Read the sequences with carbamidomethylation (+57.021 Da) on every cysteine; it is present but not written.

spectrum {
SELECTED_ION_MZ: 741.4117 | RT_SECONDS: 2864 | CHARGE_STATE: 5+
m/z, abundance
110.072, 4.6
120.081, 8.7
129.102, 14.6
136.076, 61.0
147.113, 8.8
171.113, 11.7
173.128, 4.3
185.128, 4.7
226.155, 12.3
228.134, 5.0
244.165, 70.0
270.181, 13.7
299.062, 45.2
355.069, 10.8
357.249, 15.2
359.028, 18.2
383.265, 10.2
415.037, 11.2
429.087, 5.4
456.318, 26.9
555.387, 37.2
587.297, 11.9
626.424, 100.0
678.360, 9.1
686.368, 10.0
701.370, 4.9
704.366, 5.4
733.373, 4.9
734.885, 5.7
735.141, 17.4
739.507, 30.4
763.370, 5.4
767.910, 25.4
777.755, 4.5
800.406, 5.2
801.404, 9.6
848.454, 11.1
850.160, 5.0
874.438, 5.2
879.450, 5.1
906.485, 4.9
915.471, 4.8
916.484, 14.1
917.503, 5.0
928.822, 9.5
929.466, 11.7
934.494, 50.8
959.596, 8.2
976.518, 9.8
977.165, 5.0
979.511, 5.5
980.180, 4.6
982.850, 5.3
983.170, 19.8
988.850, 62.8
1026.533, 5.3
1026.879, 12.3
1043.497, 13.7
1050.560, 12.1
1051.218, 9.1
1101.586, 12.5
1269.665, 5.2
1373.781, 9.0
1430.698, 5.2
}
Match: GRLMEVNENILHKPSILQEKPSTEGYIAVVLPK 0.99
Chemical formula: C166H276N44O49S
Monoisotopic mass: 3702.0179 Da
Mass error: +1.2 ppm
Backbone bonds with an ion: 19 of 32
Protein's organism: Homo sapiens
Precursor neutral mass: 3702.022 Da
Residues whose order the peaks leave open: G1-E5, H12-K13, P14-I16, L17-E19, P21-E24
Explained peaks: 110.07 -> imm H; 129.10 -> y1-H2O; 136.08 -> imm Y; 147.11 -> y1; 171.11 -> int(AV); 185.13 -> int(IA); 226.16 -> y2-H2O; 228.13 -> int(NI); 244.17 -> y2; 270.18 -> int(AVV); 357.25 -> y3; 383.27 -> int(IAVV); 456.32 -> y4; 555.39 -> y5; 587.30 -> b5; 626.42 -> y6; 686.37 -> b6; 739.51 -> y7; 767.91 -> b13 2+; 800.41 -> b7; 915.47 -> b24 3+; 916.48 -> b16 2+; 929.47 -> b8; 934.49 -> b25 3+; 959.60 -> y9; 988.85 -> b26 3+; 1026.53 -> b27 3+; 1043.50 -> b9; 1101.59 -> b19 2+; 1269.67 -> b11; 1373.78 -> y13

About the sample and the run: The sample is from Homo sapiens. Protease: trypsin. Fragmentation method: HCD.